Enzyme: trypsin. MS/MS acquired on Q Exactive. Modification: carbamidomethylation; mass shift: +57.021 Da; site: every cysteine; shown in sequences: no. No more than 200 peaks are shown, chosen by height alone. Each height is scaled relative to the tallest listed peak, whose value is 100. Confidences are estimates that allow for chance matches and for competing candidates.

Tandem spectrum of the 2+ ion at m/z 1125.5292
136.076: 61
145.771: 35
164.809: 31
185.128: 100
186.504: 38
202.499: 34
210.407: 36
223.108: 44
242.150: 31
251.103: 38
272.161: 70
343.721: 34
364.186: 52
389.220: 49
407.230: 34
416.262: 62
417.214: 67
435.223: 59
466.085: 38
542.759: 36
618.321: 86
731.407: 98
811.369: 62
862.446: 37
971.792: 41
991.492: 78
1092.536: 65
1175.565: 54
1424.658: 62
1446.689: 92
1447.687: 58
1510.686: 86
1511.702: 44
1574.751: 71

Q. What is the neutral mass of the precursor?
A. The expression (m/z − 1.00728) × 2 evaluates to 2249.044 Da.

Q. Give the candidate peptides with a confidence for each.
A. ALSYLQSTM(ox)M(ox)TEMLSDLQR
Probability: 0.99

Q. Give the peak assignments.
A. 416.26 is y3; 618.32 is y5; 731.41 is y6; 862.45 is y7; 991.49 is y8; 1092.54 is y9; 185.13 is b2; 272.16 is b3; 435.22 is b4; 1510.69 is y13-64; 417.21 is b4-18; 407.23 is a4; 223.11 is internal SY-28; 242.15 is internal LQ; 251.10 is internal SY; 364.19 is internal LSY; 136.08 is Imm-Y; 1511.70 is y13-64 M+1

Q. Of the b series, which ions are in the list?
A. b2, b3 and b4.

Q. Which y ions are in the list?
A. y3, y5, y6, y7, y8 and y9.

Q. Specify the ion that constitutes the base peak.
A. Peak m/z 185.128 -> b2: the first 2 residues (AL), charge 1+.